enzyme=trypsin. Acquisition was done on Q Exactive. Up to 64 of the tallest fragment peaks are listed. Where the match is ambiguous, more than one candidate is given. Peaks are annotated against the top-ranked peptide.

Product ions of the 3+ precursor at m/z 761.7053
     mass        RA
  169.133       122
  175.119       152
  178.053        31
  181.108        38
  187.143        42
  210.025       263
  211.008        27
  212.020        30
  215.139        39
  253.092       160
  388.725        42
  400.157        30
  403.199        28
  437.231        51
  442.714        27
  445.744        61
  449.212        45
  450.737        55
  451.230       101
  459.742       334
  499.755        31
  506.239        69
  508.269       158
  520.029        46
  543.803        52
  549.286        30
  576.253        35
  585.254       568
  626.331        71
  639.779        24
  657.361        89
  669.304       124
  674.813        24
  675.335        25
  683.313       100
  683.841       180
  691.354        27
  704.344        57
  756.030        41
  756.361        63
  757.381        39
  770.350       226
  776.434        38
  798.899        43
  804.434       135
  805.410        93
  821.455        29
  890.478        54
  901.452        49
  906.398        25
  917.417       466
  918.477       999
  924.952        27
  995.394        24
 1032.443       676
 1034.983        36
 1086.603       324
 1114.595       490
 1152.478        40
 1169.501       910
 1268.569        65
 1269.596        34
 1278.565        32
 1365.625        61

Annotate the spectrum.
175.119: y1
187.143: a2
215.139: b2
253.092: HD internal
449.212: PVHD internal
450.737: b8-18^2+
451.230: b8-17^2+
459.742: b8^2+
499.755: b9-17^2+
506.239: y4
508.269: b9^2+
549.286: b10-17^2+
576.253: y9-18^2+
585.254: y9^2+
626.331: b11^2+
657.361: b6
669.304: y5
675.335: b12-17^2+
683.313: y11^2+
683.841: b12^2+
756.030: precursor-17^3+
756.361: precursor-17^3+ isotope
757.381: b13^2+
770.350: y6
776.434: a7
798.899: b14-18^2+
804.434: b7
890.478: a8
901.452: b8-17
917.417: y7
918.477: b8
924.952: b16^2+
1032.443: y8
1034.983: y17^2+
1086.603: a10
1114.595: b10
1152.478: y9-17
1169.501: y9
1268.569: y10
1365.625: y11

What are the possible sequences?
ITTRGQFNPVHDFTYAMER
Chance of being right: 99%

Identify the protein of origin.
Mitochondrial SSU ribosomal protein (ECC02_002768, A0A7J6YC73, Trypanosoma cruzi), residues 39 to 57.

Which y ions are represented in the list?
y1, y4, y5, y6, y7, y8, y9, y10, y11 and y17.